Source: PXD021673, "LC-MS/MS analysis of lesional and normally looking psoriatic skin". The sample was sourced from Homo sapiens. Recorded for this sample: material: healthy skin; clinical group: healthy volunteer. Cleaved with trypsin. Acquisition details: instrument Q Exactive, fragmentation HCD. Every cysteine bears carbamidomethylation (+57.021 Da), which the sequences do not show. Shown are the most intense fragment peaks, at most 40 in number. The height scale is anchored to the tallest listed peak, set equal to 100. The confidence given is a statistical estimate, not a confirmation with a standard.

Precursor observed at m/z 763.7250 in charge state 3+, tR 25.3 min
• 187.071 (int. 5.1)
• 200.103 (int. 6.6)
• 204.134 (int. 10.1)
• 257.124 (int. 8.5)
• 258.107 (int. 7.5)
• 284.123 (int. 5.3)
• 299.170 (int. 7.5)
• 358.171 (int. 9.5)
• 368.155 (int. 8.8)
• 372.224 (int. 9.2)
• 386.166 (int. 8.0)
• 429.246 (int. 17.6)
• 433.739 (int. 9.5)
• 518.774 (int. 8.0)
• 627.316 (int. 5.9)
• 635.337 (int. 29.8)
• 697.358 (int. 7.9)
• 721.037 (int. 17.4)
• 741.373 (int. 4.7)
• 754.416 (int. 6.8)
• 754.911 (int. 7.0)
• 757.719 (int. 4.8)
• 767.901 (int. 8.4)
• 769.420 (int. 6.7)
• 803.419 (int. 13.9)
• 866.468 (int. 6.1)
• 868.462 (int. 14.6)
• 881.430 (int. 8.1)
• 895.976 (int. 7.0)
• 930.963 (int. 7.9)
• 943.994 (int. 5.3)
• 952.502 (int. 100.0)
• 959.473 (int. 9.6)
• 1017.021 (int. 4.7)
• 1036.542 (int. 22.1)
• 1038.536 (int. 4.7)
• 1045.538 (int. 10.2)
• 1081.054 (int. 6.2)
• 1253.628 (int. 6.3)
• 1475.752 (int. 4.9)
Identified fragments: [(204.134, "y2"), (372.224, "y4"), (429.246, "y5"), (769.420, "y9"), (866.468, "y10"), (433.739, "y10++"), (1036.542, "y12"), (518.774, "y12++"), (767.901, "y17++"), (803.419, "y18++"), (895.976, "y20++"), (952.502, "y21++"), (1017.021, "y22++"), (1045.538, "y23++"), (697.358, "y23+++"), (1081.054, "y24++"), (721.037, "y24+++"), (200.103, "b3"), (257.124, "b4"), (386.166, "b5"), (1253.628, "b14"), (627.316, "b14++"), (881.430, "b20++"), (930.963, "b21++"), (959.473, "b22++"), (943.994, "y21-NH3++"), (368.155, "b5-H2O"), (358.171, "a5"), (757.719, "precursor-H2O+++"), (187.071, "internal GE"), (258.107, "internal AGE"), (299.170, "internal P[+15.9949]GK")]
Peptide candidates:
1. GAAGEP[+15.9949]GKAGERGVP[+15.9949]GPP[+15.9949]GAVGPAGK, probability 0.75
Precursor neutral mass: 2288.153 Da